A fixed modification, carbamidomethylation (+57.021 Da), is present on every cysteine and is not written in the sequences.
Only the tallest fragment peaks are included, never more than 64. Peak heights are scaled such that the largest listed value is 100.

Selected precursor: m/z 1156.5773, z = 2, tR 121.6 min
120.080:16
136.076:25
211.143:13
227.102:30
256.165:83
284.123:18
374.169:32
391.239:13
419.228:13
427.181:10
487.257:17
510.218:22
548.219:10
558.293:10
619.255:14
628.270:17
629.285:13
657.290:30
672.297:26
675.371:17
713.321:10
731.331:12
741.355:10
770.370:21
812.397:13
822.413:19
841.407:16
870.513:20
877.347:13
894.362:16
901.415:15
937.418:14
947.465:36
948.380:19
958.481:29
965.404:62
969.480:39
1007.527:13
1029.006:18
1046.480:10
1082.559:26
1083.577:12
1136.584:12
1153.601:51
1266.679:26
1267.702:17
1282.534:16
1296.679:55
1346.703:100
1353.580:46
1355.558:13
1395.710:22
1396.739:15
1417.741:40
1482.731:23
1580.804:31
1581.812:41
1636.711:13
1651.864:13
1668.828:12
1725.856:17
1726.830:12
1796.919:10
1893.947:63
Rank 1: AAIYPAGSWEIALFNSQAQFK, probability 90%
PTMs: none; Molecular formula: C109H158N26O30; Theoretical neutral mass: 2311.1637 Da; Backbone bonds with an ion: 12 of 20; Measured neutral mass: 2311.140 Da; Order taken from the database: A1-I3, N15-K21
Peaks accounted for:
120.080:16 (imm(F))
136.076:25 (imm(Y))
211.143:13 (n/a)
227.102:30 (n/a)
256.165:83 (b3)
284.123:18 (n/a)
374.169:32 (n/a)
391.239:13 (n/a)
419.228:13 (b4)
427.181:10 (n/a)
487.257:17 (n/a)
510.218:22 (n/a)
548.219:10 (n/a)
558.293:10 (n/a)
619.255:14 (n/a)
628.270:17 (int PAGSWE)
629.285:13 (n/a)
657.290:30 (n/a)
672.297:26 (n/a)
675.371:17 (n/a)
713.321:10 (n/a)
731.331:12 (n/a)
741.355:10 (n/a)
770.370:21 (n/a)
812.397:13 (n/a)
822.413:19 (y7)
841.407:16 (n/a)
870.513:20 (n/a)
877.347:13 (n/a)
894.362:16 (n/a)
901.415:15 (n/a)
937.418:14 (n/a)
947.465:36 (y17++)
948.380:19 (n/a)
958.481:29 (n/a)
965.404:62 (n/a)
969.480:39 (y8)
1007.527:13 (n/a)
1029.006:18 (y18++)
1046.480:10 (b10)
1082.559:26 (y9)
1083.577:12 (n/a)
1136.584:12 (y10-NH3)
1153.601:51 (y10)
1266.679:26 (y11)
1267.702:17 (n/a)
1282.534:16 (n/a)
1296.679:55 (n/a)
1346.703:100 (n/a)
1353.580:46 (n/a)
1355.558:13 (n/a)
1395.710:22 (y12)
1396.739:15 (n/a)
1417.741:40 (n/a)
1482.731:23 (n/a)
1580.804:31 (n/a)
1581.812:41 (y13)
1636.711:13 (n/a)
1651.864:13 (n/a)
1668.828:12 (y14)
1725.856:17 (y15)
1726.830:12 (n/a)
1796.919:10 (y16)
1893.947:63 (y17)
Likely interfering peptide: AQGPTM(ox)EYAPGYAPADPEFIAV (2+, m/z 1156.03): y6 675.371, b8 894.362, y9 958.481, b9 965.404, b12 1282.534, b13 1353.580

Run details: Digestion of the proteins employed trypsin. The spectra come from Orbitrap Exploris 480, and fragmentation was by HCD.